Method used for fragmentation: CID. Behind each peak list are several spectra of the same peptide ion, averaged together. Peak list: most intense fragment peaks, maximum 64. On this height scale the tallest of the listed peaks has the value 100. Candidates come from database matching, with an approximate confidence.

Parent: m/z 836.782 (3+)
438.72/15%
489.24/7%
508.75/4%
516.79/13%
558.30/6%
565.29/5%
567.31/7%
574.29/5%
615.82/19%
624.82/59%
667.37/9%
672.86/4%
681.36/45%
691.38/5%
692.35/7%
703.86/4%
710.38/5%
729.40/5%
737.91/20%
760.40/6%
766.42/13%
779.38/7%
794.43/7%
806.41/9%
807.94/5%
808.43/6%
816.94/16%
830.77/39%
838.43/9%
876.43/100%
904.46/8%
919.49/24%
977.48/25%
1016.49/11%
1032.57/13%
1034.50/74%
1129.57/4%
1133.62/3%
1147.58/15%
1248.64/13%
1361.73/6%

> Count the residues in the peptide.
Number of residues: 23.

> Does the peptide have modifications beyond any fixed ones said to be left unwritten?
Modifications to report: none.

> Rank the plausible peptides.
{"NVVHQLDIITDLLGTPSSETLSR": "confident, 99%"}

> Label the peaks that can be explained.
| m/z | ion |
|---|---|
| 438.72 | y8(2+) |
| 489.24 | y9(2+) |
| 508.75 | y10-H2O(2+) |
| 516.79 | b9(2+) |
| 558.30 | b10-H2O(2+) |
| 565.29 | y11-H2O(2+) |
| 567.31 | b10(2+) |
| 574.29 | y11(2+) |
| 615.82 | b11-H2O(2+) |
| 624.82 | b11(2+) |
| 672.86 | b12-NH3(2+) |
| 681.36 | b12(2+) |
| 691.38 | b6 |
| 692.35 | y6 |
| 729.40 | b13-NH3(2+) |
| 737.91 | b13(2+) |
| 766.42 | b14(2+) |
| 779.38 | y7 |
| 806.41 | b7 |
| 807.94 | b15-H2O(2+) |
| 808.43 | b15-NH3(2+) |
| 816.94 | b15(2+) |
| 830.77 | prec-H2O(3+) |
| 876.43 | y8 |
| 919.49 | b8 |
| 977.48 | y9 |
| 1016.49 | y10-H2O |
| 1032.57 | b9 |
| 1034.50 | y10 |
| 1129.57 | y11-H2O |
| 1133.62 | b10 |
| 1147.58 | y11 |
| 1248.64 | b11 |
| 1361.73 | b12 |